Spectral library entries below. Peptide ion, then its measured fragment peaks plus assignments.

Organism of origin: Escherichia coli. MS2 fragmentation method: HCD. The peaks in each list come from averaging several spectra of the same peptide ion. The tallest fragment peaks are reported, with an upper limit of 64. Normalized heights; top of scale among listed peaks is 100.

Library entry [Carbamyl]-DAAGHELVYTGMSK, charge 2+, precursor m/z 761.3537
101.071 : 16
104.053 : 19 = Imm-M
110.072 : 78 = Imm-H
120.081 : 15
129.102 : 100 = y1-H2O
130.086 : 33 = y1-NH3
136.076 : 31 = Imm-Y
143.118 : 16
147.113 : 61 = y1
159.076 : 11 = int(TG)
167.093 : 15 = int(GH-CO)
175.119 : 23
187.071 : 16
195.088 : 24 = int(GH)
200.139 : 15
216.134 : 24 = y2-H2O
228.133 : 20
230.077 : 61 = b2
234.145 : 92 = y2
244.094 : 5
244.130 : 6
267.109 : 11 = int(HE)
297.155 : 20
301.114 : 21 = b3
324.129 : 16 = int(GHE)
337.160 : 6 = int(AAGH)
365.185 : 11 = y3
422.207 : 50 = y4
424.195 : 10
437.213 : 5 = int(GHEL)
466.204 : 7
467.200 : 18 = a5
495.194 : 34 = b5
523.255 : 46 = y5
581.229 : 14
582.787 : 55 = y10++
594.283 : 7
607.214 : 16
611.297 : 27 = y11++
624.237 : 52 = b6
646.818 : 23 = y12++
673.336 : 6 = y13-H2O++
682.336 : 42 = y13++
686.317 : 67 = y6
694.316 : 15
720.295 : 7
730.842 : 12
737.323 : 45 = b7
739.851 : 78
752.347 : 17 = prec-H2O++
752.842 : 30 = prec-NH3++
785.386 : 42 = y7
793.385 : 11
836.389 : 56 = b8
890.471 : 32
898.472 : 55 = y8
899.458 : 19
999.460 : 20 = b9
1027.514 : 63 = y9
1037.538 : 5
1139.507 : 11 = b11-H2O
1157.517 : 10 = b11
1164.564 : 14 = y10
1221.585 : 29 = y11
Certainty: 99%

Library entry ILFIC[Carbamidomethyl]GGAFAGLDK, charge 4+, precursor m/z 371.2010
104.053 : 5
110.071 : 18
120.081 : 57 = Imm-F
129.102 : 17 = y1-H2O
130.086 : 7 = y1-NH3
136.076 : 17
147.113 : 17 = y1
157.133 : 8
159.091 : 8
169.133 : 6
170.092 : 8
173.128 : 5
175.119 : 23
181.061 : 8
183.148 : 5
185.128 : 8
185.165 : 6
187.144 : 6
197.128 : 5
199.181 : 55 = a2
201.123 : 8
211.143 : 5
215.139 : 6
226.118 : 6
227.176 : 100 = b2
233.165 : 34
242.150 : 8 = int(AGL)
255.111 : 14
262.086 : 8
262.140 : 10 = y2
315.203 : 5
329.221 : 8
330.184 : 9
374.244 : 22 = b3
375.224 : 6 = y3
402.177 : 14
432.246 : 23 = y4
473.215 : 5
501.277 : 7
503.282 : 19 = y5
513.210 : 7
530.237 : 12
629.319 : 6
629.816 : 7
630.297 : 5
650.346 : 10 = y6
673.325 : 5
674.313 : 7
678.333 : 5
695.344 : 44
695.864 : 22
696.369 : 49
696.855 : 7
697.389 : 8
721.310 : 5
786.398 : 10
835.433 : 23 = y9
884.926 : 5
887.419 : 11
901.436 : 5
904.452 : 67
917.453 : 5
1017.545 : 9
1164.618 : 8
Certainty: 99%

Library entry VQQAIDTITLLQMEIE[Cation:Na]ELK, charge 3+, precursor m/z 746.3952
101.071 : 45 = Imm-Q
102.055 : 20 = Imm-E
110.071 : 21
117.102 : 100
120.080 : 27
129.066 : 16
129.102 : 58 = y1-H2O
130.087 : 45 = y1-NH3
136.076 : 16
147.113 : 95 = y1
155.081 : 27
157.133 : 32
158.092 : 9
169.133 : 14
172.108 : 29
175.119 : 34
182.092 : 15
185.128 : 20
187.144 : 26
194.081 : 32
197.128 : 16
199.181 : 12
200.104 : 38
200.139 : 21 = a2
211.107 : 55 = b2-NH3
217.082 : 12
228.134 : 97 = b2
229.118 : 13
239.113 : 15
240.098 : 25
242.151 : 14
242.186 : 11 = y2-H2O
257.125 : 19
259.092 : 20
260.197 : 77 = y2
261.090 : 18
296.162 : 10
311.135 : 26
313.188 : 17 = int(QAI)
356.192 : 27 = b3
371.230 : 28 = y3-H2O
372.176 : 18
389.150 : 16 = int(QME)
389.239 : 21 = y3
401.204 : 11 = int(AIDT)
410.206 : 12 = b4-NH3
431.212 : 10 = int(DTIT)
481.247 : 14
518.280 : 27
631.301 : 29
760.411 : 9
778.371 : 15
849.447 : 10 = y14++
891.454 : 29
974.499 : 21
1002.489 : 16
1041.497 : 25 = y8
1109.517 : 15
1154.575 : 28 = y9
1267.675 : 19 = y10
1368.694 : 56 = y11
1369.720 : 19
1481.815 : 18 = y12
1697.890 : 32 = b15
Certainty: 99%

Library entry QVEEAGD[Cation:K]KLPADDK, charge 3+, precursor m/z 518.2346
101.071 : 16 = a1
102.055 : 27 = Imm-E
110.071 : 45
120.081 : 31
129.066 : 11
129.102 : 49 = y1-H2O
130.086 : 31 = y1-NH3
136.062 : 11
136.076 : 15
147.113 : 46 = y1
155.118 : 12
169.097 : 11
175.119 : 32
182.129 : 43
183.113 : 100
185.129 : 10
193.098 : 10
199.181 : 12
200.140 : 30 = a2
201.124 : 10
207.149 : 15
209.140 : 10
210.123 : 13 = b2-H2O
231.096 : 10
257.161 : 12
262.140 : 44 = y2
273.134 : 11 = y5++
284.123 : 16 = int(PAD)
333.179 : 9
350.219 : 10
365.188 : 15
377.164 : 11 = y3
384.132 : 9
387.203 : 9
388.197 : 9
399.151 : 15 = int(PADD)
403.692 : 13
412.694 : 10
422.705 : 10
431.710 : 26
439.665 : 13 = b8-NH3++
448.208 : 14 = y4
453.721 : 25
461.188 : 9
463.525 : 11
468.201 : 11 = b4-H2O
486.755 : 12
487.264 : 13
495.764 : 13
512.229 : 14 = prec-H2O+++
525.232 : 10 = y10-H2O++
534.241 : 9 = y10++
545.258 : 41 = y5
581.222 : 12
587.279 : 28
590.237 : 10 = y11-NH3++
637.294 : 10 = b12-H2O++
645.774 : 10
652.224 : 12
654.274 : 11 = y12-H2O++
654.775 : 12 = y12-NH3++
663.290 : 9 = y12++
767.250 : 13 = b7
832.402 : 9
Certainty: 99%

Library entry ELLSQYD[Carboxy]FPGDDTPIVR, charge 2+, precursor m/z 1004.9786
175.119 : 83 = y1
197.129 : 8
201.124 : 7 = int(LS)
215.140 : 35 = a2
216.098 : 17 = int(SQ)
225.124 : 7 = b2-H2O
243.134 : 46 = b2
244.133 : 6 = b2 M+1
274.188 : 31 = y2
338.208 : 17 = b3-H2O
356.219 : 10 = b3
407.231 : 7
425.241 : 10 = b4-H2O
428.215 : 13 = y8-NH3++
484.325 : 58 = y4
494.189 : 8
535.289 : 6
539.749 : 6
541.349 : 34
548.755 : 12
553.297 : 8 = b5-H2O
585.373 : 34 = y5
656.375 : 9
665.216 : 6
680.331 : 8
700.401 : 15 = y6
725.308 : 6
760.298 : 8
768.328 : 6
777.337 : 7
778.299 : 12
786.339 : 7
834.372 : 6
855.346 : 20
871.385 : 8
872.434 : 7
889.403 : 16
907.467 : 15
925.475 : 48
931.422 : 17
936.930 : 16
945.938 : 18
949.433 : 24
951.489 : 13 = y9-H2O
954.942 : 12
964.443 : 10
969.502 : 100 = y9
974.425 : 12
986.460 : 7
993.455 : 10
995.960 : 8
1002.418 : 39
1018.455 : 6
1020.424 : 16
1036.475 : 10
1072.545 : 11
1096.507 : 15
1097.497 : 7
1116.576 : 25 = y10
1211.528 : 23
1231.596 : 11
1255.559 : 16
1553.661 : 7
1571.668 : 10
Certainty: 99%

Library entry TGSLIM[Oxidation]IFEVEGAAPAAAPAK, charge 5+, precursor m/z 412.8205
110.071 : 9
120.081 : 33 = Imm-F
136.076 : 10
147.113 : 6 = y1
155.081 : 6
175.118 : 13
183.149 : 6
195.078 : 8
212.104 : 7
232.141 : 8
233.164 : 30
235.108 : 9
245.132 : 7
246.109 : 8 = b3
261.159 : 21
315.202 : 25 = y3
327.132 : 9
330.183 : 9
331.197 : 8 = a4
341.180 : 14 = b4-H2O
342.213 : 20
348.195 : 6
359.192 : 20 = b4
378.143 : 6
383.190 : 19
386.238 : 12 = y4
424.148 : 8
444.284 : 8 = a5
472.274 : 19 = b5
490.235 : 10
560.250 : 7
585.302 : 13
586.369 : 9
603.314 : 16
604.346 : 11
625.365 : 37 = y7
683.418 : 86
696.397 : 14 = y8
716.412 : 7
767.445 : 6 = y9
798.445 : 13
820.406 : 21
821.426 : 8
824.462 : 17 = y10
846.392 : 26
912.496 : 14
953.500 : 15 = y11
981.451 : 24
982.473 : 11
1013.532 : 7
1021.483 : 22
1022.513 : 21
1023.546 : 6
1052.586 : 17 = y12
1068.503 : 6
1069.506 : 8
1181.612 : 19 = y13
1298.625 : 12
1299.648 : 8
1310.641 : 15
1328.658 : 100
1441.760 : 14 = y15
1542.816 : 8
1572.798 : 17
Certainty: 99%